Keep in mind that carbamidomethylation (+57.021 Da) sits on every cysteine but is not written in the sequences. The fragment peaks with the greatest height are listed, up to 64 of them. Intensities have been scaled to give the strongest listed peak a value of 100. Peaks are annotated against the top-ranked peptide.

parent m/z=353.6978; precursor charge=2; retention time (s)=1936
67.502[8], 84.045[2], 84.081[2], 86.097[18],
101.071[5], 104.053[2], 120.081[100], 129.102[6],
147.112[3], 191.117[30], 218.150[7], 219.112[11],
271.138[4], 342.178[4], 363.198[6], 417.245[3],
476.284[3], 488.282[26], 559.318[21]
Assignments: 84.045 [immonium Q-NH3]; 84.081 [immonium K-NH3]; 101.071 [immonium Q]; 120.081 [immonium F]; 129.102 [y1-H2O]; 147.112 [y1]; 191.117 [a2]; 218.150 [y2]; 219.112 [b2]; 271.138 [internal AAQ]; 342.178 [internal AAAQ]; 417.245 [y4]; 488.282 [y5]; 559.318 [y6]
Interpretation: FAAAQAK, probability 99%
Modifications: none
Elemental formula: C32H51N9O9
Mass error: +0.1 ppm
Share of listed intensity explained: 86%
Species: Pseudomonas putida
Observed mass: 705.381 Da
Residues the ladder does not order: A4-Q5

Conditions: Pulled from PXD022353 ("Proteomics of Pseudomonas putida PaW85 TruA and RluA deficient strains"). The sample was obtained from Pseudomonas putida KT2440. Experimental condition: strain: PaW85 (KT2440 isogenic); material: whole cells; genotype: truA deletion; medium: M9 glucose + casamino acids; time: mid-log phase. The digesting enzyme was trypsin. Instrument | LTQ Orbitrap XL.